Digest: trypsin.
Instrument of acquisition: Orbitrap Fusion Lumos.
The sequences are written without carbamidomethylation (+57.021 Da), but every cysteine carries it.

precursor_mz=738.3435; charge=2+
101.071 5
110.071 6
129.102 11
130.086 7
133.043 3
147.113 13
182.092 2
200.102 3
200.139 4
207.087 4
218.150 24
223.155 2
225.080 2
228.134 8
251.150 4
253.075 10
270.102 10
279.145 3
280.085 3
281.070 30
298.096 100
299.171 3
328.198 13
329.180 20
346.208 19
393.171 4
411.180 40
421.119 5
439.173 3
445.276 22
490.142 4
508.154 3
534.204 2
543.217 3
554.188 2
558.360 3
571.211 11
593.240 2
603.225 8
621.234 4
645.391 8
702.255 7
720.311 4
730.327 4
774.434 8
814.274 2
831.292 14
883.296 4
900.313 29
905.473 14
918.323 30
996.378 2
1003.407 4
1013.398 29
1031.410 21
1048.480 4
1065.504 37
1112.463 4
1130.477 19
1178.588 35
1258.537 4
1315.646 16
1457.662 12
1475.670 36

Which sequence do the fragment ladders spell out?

Precursor m/z 738.3435, charge 2+, neutral mass 1474.672 Da.

y series read C-terminus first; origin at water plus a proton (19.018):
y1 147.113: +128.095 = K
y2 218.150: +71.037 = A
y3 346.208: +128.058 = Q
y4 445.276: +99.068 = V
y5 558.360: +113.084 = L/I
y6 645.391: +87.031 = S
y7 774.434: +129.043 = E
y8 905.473: +131.039 = M
y9 1065.504: +160.031 = C(+57.02)
y10 1178.588: +113.084 = L/I
y11 1315.646: +137.058 = H
Last y -> MH+ (whole peptide): 160.03 = C(+57.02)

b ladder, starting at 1.007 for a proton, read from the N-terminus:
b2 298.096: +297.089 = a gap consistent with C(+57.02) + H
b3 411.180: +113.084 = L/I
b4 571.211: +160.031 = C(+57.02)
b5 702.255: +131.044 = M
b6 831.292: +129.037 = E
b7 918.323: +87.031 = S
b8 1031.410: +113.087 = L/I
b9 1130.477: +99.067 = V
b10 1258.537: +128.060 = Q
From the final b ion to the whole peptide (MH+ minus water): 199.13 = a gap consistent with A + K

The sequence assigned to this spectrum is CHLCMESIVQAK, and its computed mass is 1474.673 Da. Note that the steps do not separate L from I.

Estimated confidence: 99%
Annotated peaks: 101.071 is imm. Q; 110.071 is imm. H; 129.102 is y1-H2O; 130.086 is y1-NH3; 133.043 is a1; 147.113 is y1; 200.102 is int(QA); 200.139 is y2-H2O; 218.150 is y2; 223.155 is int(HL-CO); 228.134 is int(VQ); 251.150 is int(HL); 270.102 is a2; 280.085 is b2-H2O; 298.096 is b2; 299.171 is int(VQA); 328.198 is y3-H2O; 329.180 is y3-NH3; 346.208 is y3; 393.171 is b3-H2O; 411.180 is b3; 421.119 is int(CME); 445.276 is y4; 508.154 is int(CMES); 534.204 is int(LCME); 543.217 is a4; 558.360 is y5; 571.211 is b4; 645.391 is y6; 702.255 is b5; 774.434 is y7; 831.292 is b6; 900.313 is b7-H2O; 905.473 is y8; 918.323 is b7; 1003.407 is a8; 1013.398 is b8-H2O; 1031.410 is b8; 1048.480 is y9-NH3; 1065.504 is y9; 1112.463 is b9-H2O; 1130.477 is b9; 1178.588 is y10; 1258.537 is b10; 1315.646 is y11; 1475.670 is precursor